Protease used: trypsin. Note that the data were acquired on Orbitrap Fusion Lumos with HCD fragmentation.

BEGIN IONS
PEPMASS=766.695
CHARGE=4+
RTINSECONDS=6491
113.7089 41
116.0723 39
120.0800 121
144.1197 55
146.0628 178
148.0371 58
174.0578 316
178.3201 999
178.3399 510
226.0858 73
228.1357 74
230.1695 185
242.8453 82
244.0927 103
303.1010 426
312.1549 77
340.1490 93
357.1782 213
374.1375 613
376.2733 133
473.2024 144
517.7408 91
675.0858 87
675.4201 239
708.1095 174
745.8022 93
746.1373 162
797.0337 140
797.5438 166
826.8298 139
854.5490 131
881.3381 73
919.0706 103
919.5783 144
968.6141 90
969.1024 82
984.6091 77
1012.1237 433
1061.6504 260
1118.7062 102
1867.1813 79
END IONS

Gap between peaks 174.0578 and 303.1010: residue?
The separation is 129.0432, consistent with glutamate (E) at residue mass 129.0426.

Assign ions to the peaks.
* 376.2733 = y1 +K(tmt)
* 797.0337 = y7²⁺
* 854.5490 = y8²⁺ +D
* 919.0706 = y9²⁺ +E
* 968.6141 = y10²⁺ +V
* 1012.1237 = y11²⁺ +S
* 675.0858 = y11³⁺
* 1061.6504 = y12²⁺ +V
* 708.1095 = y12³⁺
* 745.8022 = y13³⁺ +L
* 826.8298 = y15³⁺ +NE
* 174.0578 = b1 +(ac)-M
* 303.1010 = b2 +E
* 374.1375 = b3 +A
* 473.2024 = b4 +V
* 146.0628 = a1
* 228.1357 = LN internal
* 244.0927 = NE internal
* 357.1782 = LNE internal
* 120.0800 = F immonium
* 230.1695 = cleaved tag
* 746.1373 = y13³⁺ iso1
* 919.5783 = y9²⁺ iso1

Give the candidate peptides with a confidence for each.
(ac)-MEAVLNELVSVEDLLK(tmt)FEK(tmt)K(tmt), probability 99%

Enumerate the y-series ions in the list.
y1, y7, y8, y9, y10, y11, y12, y13 and y15.

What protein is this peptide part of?
Mitochondrial fission 1 protein (FIS1, Q9Y3D6), residues 1 to 20.

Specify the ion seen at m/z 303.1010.
The annotation at m/z 303.1010 is b2, which stands for the first 2 residues (ME), charge 1+.

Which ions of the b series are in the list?
b1, b2, b3 and b4.